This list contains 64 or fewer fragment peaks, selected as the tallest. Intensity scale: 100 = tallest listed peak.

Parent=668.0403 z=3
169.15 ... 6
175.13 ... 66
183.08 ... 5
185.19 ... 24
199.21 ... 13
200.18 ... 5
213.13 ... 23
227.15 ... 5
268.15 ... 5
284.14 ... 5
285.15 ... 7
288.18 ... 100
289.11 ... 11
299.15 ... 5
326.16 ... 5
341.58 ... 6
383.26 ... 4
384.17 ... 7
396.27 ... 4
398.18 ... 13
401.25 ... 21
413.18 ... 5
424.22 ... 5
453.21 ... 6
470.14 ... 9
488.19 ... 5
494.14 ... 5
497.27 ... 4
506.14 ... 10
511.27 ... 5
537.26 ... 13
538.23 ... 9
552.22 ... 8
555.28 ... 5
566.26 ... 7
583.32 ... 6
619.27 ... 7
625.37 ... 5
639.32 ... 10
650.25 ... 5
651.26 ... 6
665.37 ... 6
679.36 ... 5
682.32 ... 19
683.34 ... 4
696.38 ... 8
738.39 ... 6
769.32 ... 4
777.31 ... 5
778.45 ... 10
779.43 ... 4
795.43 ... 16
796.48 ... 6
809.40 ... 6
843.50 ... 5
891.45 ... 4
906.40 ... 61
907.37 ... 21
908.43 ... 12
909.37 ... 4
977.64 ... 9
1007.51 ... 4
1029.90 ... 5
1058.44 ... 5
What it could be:
  LVIGQNGILSTPAVSC[Trioxidation]IIR (strong)
Modified residues: trioxidation on C16; Formula: C86H152N24O28S; Theoretical neutral mass: 2001.0929 Da; Precursor error: +3.1 ppm; Explained intensity: 65%; Protein match: Phosphoglucomutase-1 (PGM1, P36871); Order not fixed by the main ion series: L1-V2, G4-Q5, L9-S10
Labelled peaks:
* 175.13 = y1
* 185.19 = a2
* 213.13 = b2
* 288.18 = y2
* 326.16 = b3
* 398.18 = b8²⁺
* 401.25 = y3
* 511.27 = b5
* 552.22 = y4
* 625.37 = b6
* 639.32 = y5
* 665.37 = b7-NH3
* 682.32 = b7
* 683.34 = b7 13C
* 738.39 = y6
* 778.45 = b8-NH3
* 779.43 = b8-NH3 13C
* 795.43 = b8
* 796.48 = b8 13C
* 809.40 = y7
* 906.40 = y8
* 907.37 = y8 13C
* 977.64 = b10-H2O
* 1007.51 = y9

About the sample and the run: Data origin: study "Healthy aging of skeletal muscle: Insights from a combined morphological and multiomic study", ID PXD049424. The sample was taken from Homo sapiens. Sample details: material: skeletal muscle biopsy; clinical group: healthy (no neuromuscular disorder); extract: whole tissue protein lysate, tryptic digest. The proteins had been digested by trypsin. The instrument in this experiment was Orbitrap Fusion Lumos; ions were fragmented by HCD. Fragment masses are of low resolution, good to about 0.5 m/z.